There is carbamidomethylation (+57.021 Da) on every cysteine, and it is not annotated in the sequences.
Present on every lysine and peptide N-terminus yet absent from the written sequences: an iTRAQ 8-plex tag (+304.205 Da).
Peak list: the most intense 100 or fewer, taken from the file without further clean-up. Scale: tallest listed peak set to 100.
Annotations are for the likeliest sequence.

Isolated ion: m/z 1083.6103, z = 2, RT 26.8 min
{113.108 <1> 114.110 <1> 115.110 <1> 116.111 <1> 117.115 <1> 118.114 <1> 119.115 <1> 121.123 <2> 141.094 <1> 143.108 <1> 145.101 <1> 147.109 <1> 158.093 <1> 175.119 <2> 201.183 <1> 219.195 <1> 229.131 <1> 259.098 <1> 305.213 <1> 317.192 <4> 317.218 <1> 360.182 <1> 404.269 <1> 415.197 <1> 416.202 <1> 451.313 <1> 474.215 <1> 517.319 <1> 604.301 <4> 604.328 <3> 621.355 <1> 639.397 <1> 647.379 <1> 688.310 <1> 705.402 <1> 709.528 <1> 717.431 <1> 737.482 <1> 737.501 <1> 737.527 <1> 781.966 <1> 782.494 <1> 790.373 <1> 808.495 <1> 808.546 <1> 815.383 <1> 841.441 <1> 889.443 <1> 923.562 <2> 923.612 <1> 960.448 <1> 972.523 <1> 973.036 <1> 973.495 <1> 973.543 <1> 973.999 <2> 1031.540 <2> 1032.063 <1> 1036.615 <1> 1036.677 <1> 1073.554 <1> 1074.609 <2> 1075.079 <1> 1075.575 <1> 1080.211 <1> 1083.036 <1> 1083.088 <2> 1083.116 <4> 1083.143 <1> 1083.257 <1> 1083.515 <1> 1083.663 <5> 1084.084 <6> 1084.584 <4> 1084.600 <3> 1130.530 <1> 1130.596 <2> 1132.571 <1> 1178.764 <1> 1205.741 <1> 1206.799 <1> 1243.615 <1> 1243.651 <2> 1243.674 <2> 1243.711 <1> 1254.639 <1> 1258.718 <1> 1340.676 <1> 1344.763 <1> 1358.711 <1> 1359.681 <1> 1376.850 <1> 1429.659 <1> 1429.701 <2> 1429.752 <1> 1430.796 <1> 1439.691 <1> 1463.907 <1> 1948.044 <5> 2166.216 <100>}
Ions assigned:
m/z 175.119: y(1)
m/z 317.192: y(3)
m/z 604.301: y(6)
m/z 790.373: y(8)
m/z 889.443: y(9)
m/z 960.448: y(10)
m/z 1073.554: y(11)
m/z 1130.596: y(12)
m/z 1243.674: y(13)
m/z 1358.711: y(14)
m/z 1429.752: y(15)
m/z 737.501: b(1)
m/z 808.546: b(2)
m/z 923.562: b(3)
m/z 1036.677: b(4)
m/z 1206.799: b(6)
m/z 1376.850: b(8)
m/z 781.966: b(10) 2+
m/z 158.093: y(1)-NH3
m/z 229.131: y(2)-NH3
m/z 415.197: y(4)-NH3
m/z 1340.676: y(14)-H2O
m/z 808.495: b(11)-H2O 2+
m/z 709.528: a(1)
m/z 1178.764: a(6)
m/z 1074.609: parent-H2O 2+
m/z 1075.079: parent-NH3 2+
m/z 2166.216: parent
m/z 305.213: intact tag
m/z 113.108: reporter
m/z 114.110: reporter
m/z 115.110: reporter
m/z 116.111: reporter
m/z 117.115: reporter
m/z 118.114: reporter
m/z 119.115: reporter
m/z 121.123: reporter
m/z 1075.575: parent-NH3 2+ 13C
Peptide call: KADIGIAVADATDAAR (confident)
Modified residues: only the fixed ones
Chemical formula: C79[13C]14H160N26[15N]2O30
Calculated monoisotopic mass: 2165.2266 Da
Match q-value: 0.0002
Precursor neutral mass: 2165.206 Da
Residues whose order the peaks leave open: A9-D10, A11-D13

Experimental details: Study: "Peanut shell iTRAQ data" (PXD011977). This one is from Arachis hypogaea. Conditions of this sample: run type: fraction series; material: shell; extract: high-pH reversed-phase peptide fraction; itraq channels: mixed treatment conditions. Enzyme used for proteolysis: trypsin. Measurements were performed with TripleTOF 5600 as the instrument.